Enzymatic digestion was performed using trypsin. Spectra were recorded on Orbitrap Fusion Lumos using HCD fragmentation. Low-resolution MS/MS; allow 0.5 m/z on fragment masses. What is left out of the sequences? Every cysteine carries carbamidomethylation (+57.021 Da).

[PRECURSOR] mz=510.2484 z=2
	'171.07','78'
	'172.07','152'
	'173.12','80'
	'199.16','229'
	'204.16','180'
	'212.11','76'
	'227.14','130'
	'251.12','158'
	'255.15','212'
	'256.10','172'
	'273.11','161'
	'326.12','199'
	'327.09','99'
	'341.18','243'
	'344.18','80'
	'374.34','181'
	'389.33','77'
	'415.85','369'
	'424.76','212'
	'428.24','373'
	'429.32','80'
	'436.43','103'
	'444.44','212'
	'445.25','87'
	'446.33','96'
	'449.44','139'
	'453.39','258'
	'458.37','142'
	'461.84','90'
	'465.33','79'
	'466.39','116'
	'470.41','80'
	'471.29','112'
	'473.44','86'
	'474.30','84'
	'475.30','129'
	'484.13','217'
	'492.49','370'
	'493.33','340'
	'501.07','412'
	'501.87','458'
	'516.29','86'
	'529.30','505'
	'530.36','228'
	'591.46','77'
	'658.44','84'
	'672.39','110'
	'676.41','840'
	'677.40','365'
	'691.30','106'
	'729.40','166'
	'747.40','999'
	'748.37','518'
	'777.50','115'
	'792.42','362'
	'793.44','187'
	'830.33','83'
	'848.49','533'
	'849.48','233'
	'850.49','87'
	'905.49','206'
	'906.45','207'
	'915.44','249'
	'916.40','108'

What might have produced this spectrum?
NGTAFTSHGK
Estimated confidence: 99%

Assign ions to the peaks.
y2 +GK at 204.16, y3 +H at 341.18, y4 +S at 428.24, y5 +T at 529.30, y6 +F at 676.41, y7 +A at 747.40, y7²⁺ at 374.34, y8 +T at 848.49, y8²⁺ at 424.76, y9 +G at 905.49, y9²⁺ at 453.39, b2 +NG at 172.07, b3 +T at 273.11, b4 +A at 344.18, y7-H2O at 729.40, b3-H2O at 255.15, b4-H2O at 326.12, prec-H2O²⁺ at 501.07, y4 M+1 at 429.32, y5 M+1 at 530.36, y6 M+1 at 677.40, y7 M+1 at 748.37, y8 M+1 at 849.48

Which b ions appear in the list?
b2, b3 and b4.